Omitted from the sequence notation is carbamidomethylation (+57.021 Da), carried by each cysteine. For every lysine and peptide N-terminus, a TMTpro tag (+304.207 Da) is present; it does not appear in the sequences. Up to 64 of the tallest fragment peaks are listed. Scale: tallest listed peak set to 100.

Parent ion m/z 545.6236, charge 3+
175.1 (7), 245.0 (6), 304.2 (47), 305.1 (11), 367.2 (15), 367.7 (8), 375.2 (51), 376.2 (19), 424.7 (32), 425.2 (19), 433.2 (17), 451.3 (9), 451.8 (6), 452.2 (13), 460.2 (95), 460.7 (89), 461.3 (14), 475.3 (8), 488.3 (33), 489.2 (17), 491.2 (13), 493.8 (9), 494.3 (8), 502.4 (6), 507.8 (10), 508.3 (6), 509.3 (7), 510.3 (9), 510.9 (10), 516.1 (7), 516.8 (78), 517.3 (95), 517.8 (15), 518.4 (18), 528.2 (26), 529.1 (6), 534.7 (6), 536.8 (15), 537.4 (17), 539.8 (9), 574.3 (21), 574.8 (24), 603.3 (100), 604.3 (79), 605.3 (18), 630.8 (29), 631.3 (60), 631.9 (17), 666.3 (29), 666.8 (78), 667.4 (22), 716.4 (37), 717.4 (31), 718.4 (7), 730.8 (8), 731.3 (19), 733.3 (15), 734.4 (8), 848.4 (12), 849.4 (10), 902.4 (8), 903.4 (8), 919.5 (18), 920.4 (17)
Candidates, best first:
1) ADIEDALDLAER, 0.99
PTMs: only the fixed ones
Calculated mass: 1633.8484 Da
Precursor error: +0.4 ppm
Share of listed intensity explained: 45%
Protein match: Exopolyphosphatase (KY5_3290c, A0A291Q9R7)
Residues: 193-204
Species: Streptomyces formicae
Observed mass: 1633.849 Da
Order not shown by the fragments: A1-D2, I3-E4
Matched peaks: 175.1 = y1, 304.2 = y2, 375.2 = y3, 460.2 = b6²⁺, 488.3 = y4, 491.2 = b2, 517.3 = b7²⁺, 539.8 = parent-H2O³⁺, 574.3 = b8²⁺, 603.3 = y5, 631.3 = b9²⁺, 666.8 = b10²⁺, 716.4 = y6, 733.3 = b4, 734.4 = b4 13C, 848.4 = b5, 902.4 = y8, 919.5 = b6

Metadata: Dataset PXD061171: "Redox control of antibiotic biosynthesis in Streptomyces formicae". The sample material stems from Streptomyces formicae. Sample conditions: material: whole-cell biomass; medium: SFM agar; time: 5 days growth. Enzyme used for proteolysis: trypsin. Data were collected with CID fragmentation on Orbitrap Eclipse. Low-resolution MS/MS; allow 0.5 m/z on fragment masses.